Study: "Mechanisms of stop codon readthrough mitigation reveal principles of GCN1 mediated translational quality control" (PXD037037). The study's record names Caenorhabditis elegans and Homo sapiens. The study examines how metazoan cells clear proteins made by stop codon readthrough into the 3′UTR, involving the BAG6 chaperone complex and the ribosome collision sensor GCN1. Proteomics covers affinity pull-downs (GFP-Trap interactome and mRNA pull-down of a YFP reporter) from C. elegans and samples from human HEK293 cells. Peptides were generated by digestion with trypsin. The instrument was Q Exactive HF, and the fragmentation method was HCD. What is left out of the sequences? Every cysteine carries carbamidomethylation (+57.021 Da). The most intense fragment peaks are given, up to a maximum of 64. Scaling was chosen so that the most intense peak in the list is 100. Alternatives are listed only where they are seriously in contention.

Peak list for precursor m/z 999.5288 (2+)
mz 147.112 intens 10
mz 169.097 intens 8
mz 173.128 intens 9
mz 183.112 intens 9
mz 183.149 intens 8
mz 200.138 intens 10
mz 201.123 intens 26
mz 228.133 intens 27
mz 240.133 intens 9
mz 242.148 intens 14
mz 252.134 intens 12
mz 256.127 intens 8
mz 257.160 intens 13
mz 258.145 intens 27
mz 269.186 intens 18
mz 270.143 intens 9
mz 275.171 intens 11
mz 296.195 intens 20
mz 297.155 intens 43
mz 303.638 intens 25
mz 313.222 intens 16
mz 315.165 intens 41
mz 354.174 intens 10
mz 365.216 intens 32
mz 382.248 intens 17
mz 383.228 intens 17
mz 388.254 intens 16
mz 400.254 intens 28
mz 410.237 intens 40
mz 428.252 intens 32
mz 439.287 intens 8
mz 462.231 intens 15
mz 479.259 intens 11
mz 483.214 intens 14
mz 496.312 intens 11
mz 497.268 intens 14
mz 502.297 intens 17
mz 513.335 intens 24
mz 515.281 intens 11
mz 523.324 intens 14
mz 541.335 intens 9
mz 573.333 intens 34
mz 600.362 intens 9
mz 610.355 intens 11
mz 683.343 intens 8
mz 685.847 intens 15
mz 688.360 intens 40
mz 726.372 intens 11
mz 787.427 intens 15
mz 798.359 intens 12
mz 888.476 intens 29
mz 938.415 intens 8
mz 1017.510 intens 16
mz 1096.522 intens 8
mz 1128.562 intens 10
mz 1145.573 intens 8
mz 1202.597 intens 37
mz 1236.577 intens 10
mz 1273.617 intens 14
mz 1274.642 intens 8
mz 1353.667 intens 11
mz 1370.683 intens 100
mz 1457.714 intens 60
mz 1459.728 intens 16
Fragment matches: y1+ +K at 147.112 | y2+ +Q at 275.171 | y3+ +L at 388.254 | y4+ +N at 502.297 | y5+ +A at 573.333 | y6+ +D at 688.360 | y7+ +V at 787.427 | y8+ +T at 888.476 | y9+ +E at 1017.510 | y10+ +Q at 1145.573 | y11+ +G at 1202.597 | y13+ +PA at 1370.683 | y13++ at 685.847 | y14+ +S at 1457.714 | b2+ +LS at 201.123 | b5+ +LGG at 428.252 | b6+ +I at 541.335 | y2-H2O+ at 257.160 | y2-NH3+ at 258.145 | y13-NH3+ at 1353.667 | b2-H2O+ at 183.112 | b3-H2O+ at 296.195 | b5-H2O+ at 410.237 | b6-H2O+ at 523.324 | b7-H2O+ at 610.355 | a2+ at 173.128 | a5+ at 400.254 | a6+ at 513.335 | internal-PA at 169.097 | internal-NL-CO at 200.138 | internal-NL at 228.133 | internal-LQ at 242.148 | internal-SPA at 256.127 | internal-SLGG at 315.165 | internal-PAGQ at 354.174 | internal-PAGQE at 483.214
Best match: LSLGGISPAGQETVDANLQK [99%]
Modifications: none; Chemical formula: C85H144N24O31; Monoisotopic mass: 1997.0429 Da; Error: +0.1 ppm; Intensity explained: 68%; Bond coverage: 15 of 19; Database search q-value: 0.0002; Stretches of unproven order: L1-S2, L3-G5, P8-A9